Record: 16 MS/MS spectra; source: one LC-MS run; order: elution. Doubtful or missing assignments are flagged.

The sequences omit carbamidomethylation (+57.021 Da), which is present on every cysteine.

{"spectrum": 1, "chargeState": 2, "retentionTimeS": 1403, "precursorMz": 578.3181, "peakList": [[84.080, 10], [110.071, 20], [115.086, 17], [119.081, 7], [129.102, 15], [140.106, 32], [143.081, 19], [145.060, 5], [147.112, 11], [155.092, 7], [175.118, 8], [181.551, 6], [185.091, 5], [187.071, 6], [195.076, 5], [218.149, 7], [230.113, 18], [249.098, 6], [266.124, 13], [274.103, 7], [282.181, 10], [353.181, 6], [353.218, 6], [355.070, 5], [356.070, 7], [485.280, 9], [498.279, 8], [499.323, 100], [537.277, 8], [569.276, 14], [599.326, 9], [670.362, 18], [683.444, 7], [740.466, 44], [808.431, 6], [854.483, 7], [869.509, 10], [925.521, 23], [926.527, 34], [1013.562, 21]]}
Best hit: TQAK[+56.0262]ANPAAAR with an M+1 precursor
How sure: 0.75
Measured neutral mass: 1154.622 Da (M+1 peak)
Peak identities:
mz,ion
175.118,y(1)
230.113,b(2)
599.326,y(6)
854.483,y(8)
925.521,y(9)
926.527,y(9)+i

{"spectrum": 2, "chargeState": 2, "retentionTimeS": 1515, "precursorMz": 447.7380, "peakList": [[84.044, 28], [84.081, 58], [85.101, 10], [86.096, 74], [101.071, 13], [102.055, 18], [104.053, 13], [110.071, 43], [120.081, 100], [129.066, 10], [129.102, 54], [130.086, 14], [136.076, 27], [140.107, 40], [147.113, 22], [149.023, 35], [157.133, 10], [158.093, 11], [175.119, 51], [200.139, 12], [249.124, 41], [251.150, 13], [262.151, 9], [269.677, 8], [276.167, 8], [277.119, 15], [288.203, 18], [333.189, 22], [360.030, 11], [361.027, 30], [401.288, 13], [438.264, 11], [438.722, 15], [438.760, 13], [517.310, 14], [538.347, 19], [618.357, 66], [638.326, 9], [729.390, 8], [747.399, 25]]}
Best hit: FETK[+56.0262]SAR
How sure: 0.90
Backbone bonds with an ion: 5 of 6
Measured neutral mass: 893.461 Da
Peak identities:
mz,ion
84.044,Imm-E-H2O
102.055,Imm-E
120.081,Imm-F
158.093,y(1)-NH3
175.119,y(1)
249.124,a(2)
277.119,b(2)
333.189,y(3)
517.310,y(4)
618.357,y(5)
729.390,y(6)-H2O
747.399,y(6)

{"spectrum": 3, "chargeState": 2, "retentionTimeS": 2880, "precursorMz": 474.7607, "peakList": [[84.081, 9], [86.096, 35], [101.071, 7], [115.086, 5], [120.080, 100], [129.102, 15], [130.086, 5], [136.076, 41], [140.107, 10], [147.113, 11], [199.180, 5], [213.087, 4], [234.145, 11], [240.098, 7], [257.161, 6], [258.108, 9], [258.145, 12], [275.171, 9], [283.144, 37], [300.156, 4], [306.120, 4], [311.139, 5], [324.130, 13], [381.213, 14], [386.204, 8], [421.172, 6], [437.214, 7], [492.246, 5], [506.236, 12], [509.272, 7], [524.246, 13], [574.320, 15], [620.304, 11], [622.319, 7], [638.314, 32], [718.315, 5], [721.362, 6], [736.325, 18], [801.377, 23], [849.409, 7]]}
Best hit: AAK[+56.0262]DVFNK
How sure: 0.40
Measured neutral mass: 947.507 Da
Peak identities:
mz,ion
84.081,Imm-K-NH3
115.086,a(2)
120.080,Imm-F
129.102,y(1)-H2O
130.086,y(1)-NH3
147.113,y(1)
622.319,y(5)

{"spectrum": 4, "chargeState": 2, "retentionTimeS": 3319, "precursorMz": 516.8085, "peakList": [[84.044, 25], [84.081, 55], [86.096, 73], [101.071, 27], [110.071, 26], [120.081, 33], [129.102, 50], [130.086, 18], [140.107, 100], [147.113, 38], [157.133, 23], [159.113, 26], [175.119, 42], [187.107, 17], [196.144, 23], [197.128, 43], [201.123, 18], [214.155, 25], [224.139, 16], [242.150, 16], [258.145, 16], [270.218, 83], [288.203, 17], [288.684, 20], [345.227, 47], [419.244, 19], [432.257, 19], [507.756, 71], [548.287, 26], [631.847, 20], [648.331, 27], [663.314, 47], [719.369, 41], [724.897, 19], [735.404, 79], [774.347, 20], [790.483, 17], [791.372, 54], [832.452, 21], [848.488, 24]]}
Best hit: K[+56.0262]IK[+56.0262]QFEK
How sure: 0.90
Backbone bonds with an ion: 3 of 6
Measured neutral mass: 1031.602 Da
Peak identities:
mz,ion
84.044,Imm-E-H2O
84.081,Imm-K-NH3
86.096,Imm-L/I
101.071,Imm-Q
120.081,Imm-F
129.102,y(1)-H2O
130.086,y(1)-NH3
147.113,y(1)
157.133,a(1)
258.145,y(2)-H2O
270.218,a(2)
735.404,y(5)
848.488,y(6)

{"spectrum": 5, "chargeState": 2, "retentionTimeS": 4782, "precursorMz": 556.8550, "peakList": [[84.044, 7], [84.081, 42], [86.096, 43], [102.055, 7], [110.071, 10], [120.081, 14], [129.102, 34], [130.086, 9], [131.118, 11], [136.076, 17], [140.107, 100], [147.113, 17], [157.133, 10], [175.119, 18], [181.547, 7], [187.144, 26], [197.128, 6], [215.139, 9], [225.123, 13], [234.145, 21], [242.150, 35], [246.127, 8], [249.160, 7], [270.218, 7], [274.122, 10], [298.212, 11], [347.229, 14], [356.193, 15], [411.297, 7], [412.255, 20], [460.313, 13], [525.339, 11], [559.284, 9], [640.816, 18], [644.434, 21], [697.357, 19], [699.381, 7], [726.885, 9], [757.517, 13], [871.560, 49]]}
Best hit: GK[+56.0262]NIK[+56.0262]IISK
How sure: 0.90
Backbone bonds with an ion: 7 of 8
Measured neutral mass: 1111.695 Da
Peak identities:
mz,ion
84.081,Imm-K-NH3
86.096,Imm-L/I
129.102,y(1)-H2O
130.086,y(1)-NH3
147.113,y(1)
225.123,b(2)-NH3
234.145,y(2)
242.150,b(2)
347.229,y(3)
356.193,b(3)
411.297,internal IK[+56.0262]I
412.255,internal K[+56.0262]NI
460.313,y(4)
525.339,internal NIK[+56.0262]I
644.434,y(5)
757.517,y(6)
871.560,y(7)

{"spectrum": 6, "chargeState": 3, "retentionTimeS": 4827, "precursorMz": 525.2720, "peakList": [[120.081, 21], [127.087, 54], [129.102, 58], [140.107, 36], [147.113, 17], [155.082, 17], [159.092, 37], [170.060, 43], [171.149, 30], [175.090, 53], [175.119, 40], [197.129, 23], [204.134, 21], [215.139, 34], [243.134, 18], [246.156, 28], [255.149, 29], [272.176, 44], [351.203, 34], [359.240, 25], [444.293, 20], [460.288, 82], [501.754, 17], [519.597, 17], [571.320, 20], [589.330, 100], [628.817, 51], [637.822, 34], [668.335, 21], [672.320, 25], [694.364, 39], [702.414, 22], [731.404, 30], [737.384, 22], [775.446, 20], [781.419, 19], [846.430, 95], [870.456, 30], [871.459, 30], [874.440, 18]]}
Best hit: WIESK[+56.0262]HK[+56.0262]SDFGK
How sure: 0.85
Backbone bonds with an ion: 7 of 11
Measured neutral mass: 1572.794 Da
Peak identities:
mz,ion
120.081,Imm-F
129.102,y(1)-H2O
147.113,y(1)
159.092,Imm-W
204.134,y(2)
272.176,a(2)
351.203,y(3)
519.597,precursor-NH3³⁺
628.817,y(10)-H2O²⁺
637.822,y(10)²⁺
694.364,y(11)²⁺
737.384,y(6)
874.440,y(7)

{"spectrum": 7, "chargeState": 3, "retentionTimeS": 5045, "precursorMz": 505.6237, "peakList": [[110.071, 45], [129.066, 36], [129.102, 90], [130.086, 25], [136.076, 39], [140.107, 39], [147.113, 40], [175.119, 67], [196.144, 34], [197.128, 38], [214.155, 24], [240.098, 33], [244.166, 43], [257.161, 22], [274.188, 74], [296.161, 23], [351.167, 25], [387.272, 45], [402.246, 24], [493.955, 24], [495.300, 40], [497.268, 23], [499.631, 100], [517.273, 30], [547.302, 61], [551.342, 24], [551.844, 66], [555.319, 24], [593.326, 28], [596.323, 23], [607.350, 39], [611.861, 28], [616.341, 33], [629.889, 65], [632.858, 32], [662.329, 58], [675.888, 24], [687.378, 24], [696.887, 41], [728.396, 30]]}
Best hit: K[+56.0262]PLPDHVSIVEPK
How sure: 0.40
Measured neutral mass: 1513.849 Da
Peak identities:
mz,ion
110.071,Imm-H
129.102,y(1)-H2O
130.086,y(1)-NH3
147.113,y(1)
244.166,y(2)
607.350,b(5)

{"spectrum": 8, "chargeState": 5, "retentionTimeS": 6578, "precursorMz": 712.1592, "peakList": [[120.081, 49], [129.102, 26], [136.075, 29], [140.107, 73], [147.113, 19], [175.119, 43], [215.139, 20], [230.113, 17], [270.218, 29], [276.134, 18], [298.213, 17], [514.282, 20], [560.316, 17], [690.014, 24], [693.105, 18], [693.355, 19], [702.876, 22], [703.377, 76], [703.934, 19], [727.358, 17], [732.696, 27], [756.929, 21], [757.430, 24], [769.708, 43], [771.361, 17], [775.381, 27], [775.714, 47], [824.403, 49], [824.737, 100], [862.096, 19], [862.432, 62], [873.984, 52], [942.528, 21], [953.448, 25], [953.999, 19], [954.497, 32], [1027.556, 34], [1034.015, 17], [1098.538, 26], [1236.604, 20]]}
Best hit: ENTQTTIK[+56.0262]LFQECCPHSTDRVVLIGGKPDR with an M+1 precursor
How sure: 0.40
Measured neutral mass: 3555.760 Da (M+1 peak)
Peak identities:
mz,ion
120.081,Imm-F
175.119,y(1)
732.696,y(19)³⁺
756.929,y(14)²⁺
757.430,y(14)²⁺+i
775.381,y(20)³⁺
775.714,y(20)³⁺+i
824.403,y(21)³⁺
824.737,y(21)³⁺+i
862.096,y(22)³⁺
862.432,y(22)³⁺+i
873.984,y(16)²⁺
953.999,y(17)²⁺
954.497,b(8)-H2O
1034.015,y(18)²⁺
1098.538,y(19)²⁺

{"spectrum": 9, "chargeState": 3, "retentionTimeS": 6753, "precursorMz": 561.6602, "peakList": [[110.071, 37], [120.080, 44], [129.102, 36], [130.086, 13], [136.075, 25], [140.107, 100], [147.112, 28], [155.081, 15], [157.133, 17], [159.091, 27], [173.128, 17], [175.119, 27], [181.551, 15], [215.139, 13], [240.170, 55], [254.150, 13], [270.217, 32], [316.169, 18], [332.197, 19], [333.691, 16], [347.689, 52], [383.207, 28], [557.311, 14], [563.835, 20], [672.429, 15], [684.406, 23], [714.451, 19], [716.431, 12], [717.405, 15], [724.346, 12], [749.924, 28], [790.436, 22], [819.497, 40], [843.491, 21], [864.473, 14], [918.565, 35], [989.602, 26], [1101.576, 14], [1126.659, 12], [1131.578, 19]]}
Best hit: K[+56.0262]MIQHAVFK[+56.0262]ELVK
How sure: 0.80
Could also be: [+56.0262]-KMIQHAVFK[+56.0262]ELVK, probability 0.10
Too few site-determining ions to place the modification firmly.
Measured neutral mass: 1681.959 Da
Peak identities (top candidate):
mz,ion
110.071,Imm-H
120.080,Imm-F
129.102,y(1)-H2O
130.086,y(1)-NH3
147.112,y(1)
157.133,a(1)
316.169,b(2)
332.197,internal FK[+56.0262]
347.689,b(5)²⁺
383.207,b(6)²⁺
557.311,b(4)
563.835,y(9)²⁺
672.429,y(5)
684.406,y(11)²⁺
749.924,y(12)²⁺
819.497,y(6)
864.473,b(7)
918.565,y(7)
989.602,y(8)
1126.659,y(9)

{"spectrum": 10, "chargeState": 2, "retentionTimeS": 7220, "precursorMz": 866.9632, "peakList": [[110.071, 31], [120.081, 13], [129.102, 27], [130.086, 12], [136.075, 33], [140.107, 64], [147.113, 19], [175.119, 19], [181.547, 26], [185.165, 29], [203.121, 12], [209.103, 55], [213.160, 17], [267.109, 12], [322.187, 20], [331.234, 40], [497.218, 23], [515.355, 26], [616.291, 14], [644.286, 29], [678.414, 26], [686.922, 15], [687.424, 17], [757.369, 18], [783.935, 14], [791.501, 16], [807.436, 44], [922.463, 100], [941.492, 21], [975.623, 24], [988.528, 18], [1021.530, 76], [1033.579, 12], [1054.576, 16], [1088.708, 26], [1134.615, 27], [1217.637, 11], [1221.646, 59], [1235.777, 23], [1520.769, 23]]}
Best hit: VIGNQSLVN[+0.9840]ELAFTAR
How sure: 0.90
Backbone bonds with an ion: 7 of 15
Measured neutral mass: 1731.912 Da
Peak identities:
mz,ion
120.081,Imm-F
175.119,y(1)
185.165,a(2)
213.160,b(2)
807.436,y(7)
922.463,y(8)
1021.530,y(9)
1134.615,y(10)
1221.646,y(11)
1520.769,y(14)

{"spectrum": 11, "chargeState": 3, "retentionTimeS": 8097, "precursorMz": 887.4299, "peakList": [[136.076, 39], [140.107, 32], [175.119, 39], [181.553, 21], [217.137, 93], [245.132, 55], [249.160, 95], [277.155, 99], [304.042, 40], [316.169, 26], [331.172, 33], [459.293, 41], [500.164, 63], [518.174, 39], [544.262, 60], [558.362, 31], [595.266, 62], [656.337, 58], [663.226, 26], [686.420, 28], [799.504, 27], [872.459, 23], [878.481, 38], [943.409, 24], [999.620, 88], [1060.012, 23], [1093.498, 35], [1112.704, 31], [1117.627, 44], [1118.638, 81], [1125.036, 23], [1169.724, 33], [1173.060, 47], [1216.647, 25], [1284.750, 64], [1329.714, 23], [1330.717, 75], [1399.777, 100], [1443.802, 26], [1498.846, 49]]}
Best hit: MLAPEGALNIHEK[+56.0262]AWNAYPYCR
How sure: 0.30
Measured neutral mass: 2659.268 Da
Peak identities:
mz,ion
136.076,Imm-Y
175.119,y(1)
217.137,a(2)
245.132,b(2)
316.169,b(3)
595.266,y(4)
943.409,y(7)
1060.012,y(17)²⁺
1173.060,y(19)²⁺

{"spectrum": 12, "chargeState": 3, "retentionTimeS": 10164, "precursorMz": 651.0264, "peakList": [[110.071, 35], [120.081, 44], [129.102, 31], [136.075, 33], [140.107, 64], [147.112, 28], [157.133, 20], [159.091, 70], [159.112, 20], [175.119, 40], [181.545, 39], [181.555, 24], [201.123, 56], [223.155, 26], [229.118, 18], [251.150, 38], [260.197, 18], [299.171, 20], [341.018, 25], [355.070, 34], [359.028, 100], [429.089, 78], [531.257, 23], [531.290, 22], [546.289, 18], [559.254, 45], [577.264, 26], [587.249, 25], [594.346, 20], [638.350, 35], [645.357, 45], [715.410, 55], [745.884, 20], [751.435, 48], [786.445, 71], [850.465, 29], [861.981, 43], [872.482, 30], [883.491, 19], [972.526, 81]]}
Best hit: DLPPVSGSIIWAK[+56.0262]QIDR
How sure: 0.40
Measured neutral mass: 1950.057 Da
Peak identities:
mz,ion
159.091,Imm-W
175.119,y(1)
201.123,a(2)
229.118,b(2)
531.290,y(4)
645.357,precursor-NH3³⁺
715.410,y(5)
786.445,y(6)
861.981,y(15)²⁺
972.526,y(7)

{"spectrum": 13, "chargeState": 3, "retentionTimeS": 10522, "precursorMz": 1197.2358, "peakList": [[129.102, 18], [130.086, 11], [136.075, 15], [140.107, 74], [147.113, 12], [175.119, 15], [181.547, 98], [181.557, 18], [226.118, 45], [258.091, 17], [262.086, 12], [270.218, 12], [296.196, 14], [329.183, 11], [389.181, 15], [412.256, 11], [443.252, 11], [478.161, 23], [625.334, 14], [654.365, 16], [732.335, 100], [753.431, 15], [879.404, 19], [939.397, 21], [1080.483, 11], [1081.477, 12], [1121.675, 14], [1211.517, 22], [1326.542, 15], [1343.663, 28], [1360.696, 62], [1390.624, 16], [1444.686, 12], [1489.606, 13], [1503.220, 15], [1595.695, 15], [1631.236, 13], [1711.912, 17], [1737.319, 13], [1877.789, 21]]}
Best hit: TCTDIKPEWLVK[+56.0262]IAPQYYDMSNFPQCEAK with an M+1 precursor
How sure: 0.35
Could also be: TCTDIK[+56.0262]PEWLVKIAPQYYDMSNFPQCEAK with an M+1 precursor, probability 0.05
Too few site-determining ions to place the modification firmly.
Measured neutral mass: 3588.686 Da (M+1 peak)
Peak identities (top candidate):
mz,ion
129.102,y(1)-H2O
130.086,y(1)-NH3
136.075,Imm-Y
147.113,y(1)
262.086,b(2)
329.183,y(3)-H2O
389.181,internal PQY
478.161,b(4)
625.334,internal PEWLV
732.335,y(6)
879.404,y(7)
939.397,y(15)²⁺
1080.483,y(9)
1081.477,y(9)+i
1211.517,y(10)
1326.542,y(11)
1343.663,b(11)
1489.606,y(12)
1711.912,b(14)
1877.789,y(15)

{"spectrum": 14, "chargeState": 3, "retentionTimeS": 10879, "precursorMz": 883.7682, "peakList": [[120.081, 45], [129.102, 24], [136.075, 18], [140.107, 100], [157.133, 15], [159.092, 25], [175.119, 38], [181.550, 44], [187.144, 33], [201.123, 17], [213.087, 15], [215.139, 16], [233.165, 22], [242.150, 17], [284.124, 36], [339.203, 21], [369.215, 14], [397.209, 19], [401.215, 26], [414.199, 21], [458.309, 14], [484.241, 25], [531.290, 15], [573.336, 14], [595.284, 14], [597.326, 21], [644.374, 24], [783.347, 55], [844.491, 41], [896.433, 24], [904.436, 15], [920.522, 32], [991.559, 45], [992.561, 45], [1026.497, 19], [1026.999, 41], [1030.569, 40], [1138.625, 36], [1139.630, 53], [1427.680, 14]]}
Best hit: LSPDAIPGK[+56.0262]WTSQ[+0.9840]DSLLGMEFSGR
How sure: 0.30
Could also be: LSPDAIPGK[+56.0262]WTSQDSLLGMEFSGR with an M+1 precursor, probability 0.05
A deamidated peptide is hard to tell from a heavier isotope of the unmodified one.
Measured neutral mass: 2648.283 Da
Peak identities (top candidate):
mz,ion
120.081,Imm-F
159.092,Imm-W
175.119,y(1)
201.123,b(2)
284.124,internal PDA
339.203,internal PGK[+56.0262]
397.209,internal PDAI
484.241,b(5)
595.284,y(5)
597.326,b(6)
783.347,y(7)
896.433,y(8)
1026.999,y(18)²⁺

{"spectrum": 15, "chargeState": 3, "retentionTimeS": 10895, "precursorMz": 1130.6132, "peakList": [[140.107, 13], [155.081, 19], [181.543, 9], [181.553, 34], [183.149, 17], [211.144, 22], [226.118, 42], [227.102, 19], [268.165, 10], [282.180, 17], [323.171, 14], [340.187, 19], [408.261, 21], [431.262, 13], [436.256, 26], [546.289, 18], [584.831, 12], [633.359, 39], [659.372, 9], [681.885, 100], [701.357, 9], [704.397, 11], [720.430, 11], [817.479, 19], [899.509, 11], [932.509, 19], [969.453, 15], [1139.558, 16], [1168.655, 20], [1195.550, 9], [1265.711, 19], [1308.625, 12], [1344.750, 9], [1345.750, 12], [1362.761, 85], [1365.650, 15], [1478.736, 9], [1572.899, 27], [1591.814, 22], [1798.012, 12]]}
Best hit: GIPLATGDTSPEPELLPGAPLPPPK[+56.0262]EVIN[+0.9840]GNIK with an M+1 precursor
How sure: 0.40
Measured neutral mass: 3388.818 Da (M+1 peak)
Peak identities:
mz,ion
155.081,internal PG
183.149,internal IP-CO
211.144,internal IP
226.118,internal PGA
227.102,internal PE
268.165,b(3)
282.180,internal PK[+56.0262]
323.171,internal PGAP
340.187,internal PEL
431.262,y(4)
436.256,internal PGAPL
546.289,y(5)
584.831,y(10)²⁺
633.359,y(11)²⁺
659.372,y(6)
681.885,y(12)²⁺
704.397,internal PPPK[+56.0262]EV
720.430,internal PPK[+56.0262]EVI
899.509,y(17)²⁺
1139.558,b(12)
1168.655,y(10)
1265.711,y(11)
1344.750,y(12)-H2O
1345.750,y(12)-H2O+i
1362.761,y(12)
1365.650,b(14)
1478.736,b(15)
1572.899,y(14)
1591.814,b(16)
1798.012,y(17)

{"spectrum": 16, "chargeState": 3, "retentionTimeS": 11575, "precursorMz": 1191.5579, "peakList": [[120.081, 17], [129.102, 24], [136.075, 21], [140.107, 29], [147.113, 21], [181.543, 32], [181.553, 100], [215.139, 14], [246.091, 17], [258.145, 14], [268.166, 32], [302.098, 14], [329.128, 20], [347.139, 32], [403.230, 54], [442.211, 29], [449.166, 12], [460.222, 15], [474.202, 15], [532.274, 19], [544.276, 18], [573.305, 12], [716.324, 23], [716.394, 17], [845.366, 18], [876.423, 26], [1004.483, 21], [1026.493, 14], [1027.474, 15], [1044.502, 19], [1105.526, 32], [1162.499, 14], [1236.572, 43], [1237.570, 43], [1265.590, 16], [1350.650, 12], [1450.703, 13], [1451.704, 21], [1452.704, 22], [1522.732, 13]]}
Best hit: MNTLLAN[+0.9840]GEVPGLFEGDEYATLMTQCK[+56.0262]EGAQK
How sure: 0.40
Measured neutral mass: 3571.652 Da
Peak identities:
mz,ion
120.081,Imm-F
129.102,y(1)-H2O
136.075,Imm-Y
147.113,y(1)
215.139,internal TL
246.091,b(2)
258.145,y(2)-NH3
268.166,internal PGL
302.098,internal N[+0.9840]GE
329.128,b(3)-H2O
347.139,b(3)
403.230,y(4)
442.211,b(4)-H2O
449.166,internal FEGD
460.222,b(4)
474.202,internal CK[+56.0262]E
532.274,y(5)
544.276,internal PGLFE
573.305,b(5)
716.394,y(6)
876.423,y(7)
1004.483,y(8)
1026.493,b(10)-H2O
1027.474,b(10)-NH3
1044.502,b(10)
1105.526,y(9)
1236.572,y(10)
1237.570,y(10)+i
1450.703,y(12)
1451.704,y(12)+i
1452.704,y(12)+2i

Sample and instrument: Species in the dataset: Escherichia coli and Homo sapiens. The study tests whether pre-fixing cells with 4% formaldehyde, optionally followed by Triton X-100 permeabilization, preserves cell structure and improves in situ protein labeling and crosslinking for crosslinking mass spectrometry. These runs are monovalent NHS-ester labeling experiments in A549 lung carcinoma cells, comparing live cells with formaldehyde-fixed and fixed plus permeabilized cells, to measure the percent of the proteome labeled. Recorded for this sample: strain: A549; material: cells; treatment: 4% formaldehyde fixation; dose: 1 mM labeling reagent; time: 30 min labeling; medium: Ham's F-12K with 10% FBS. For digestion, trypsin was used. How were the spectra acquired? On Orbitrap Eclipse, using HCD.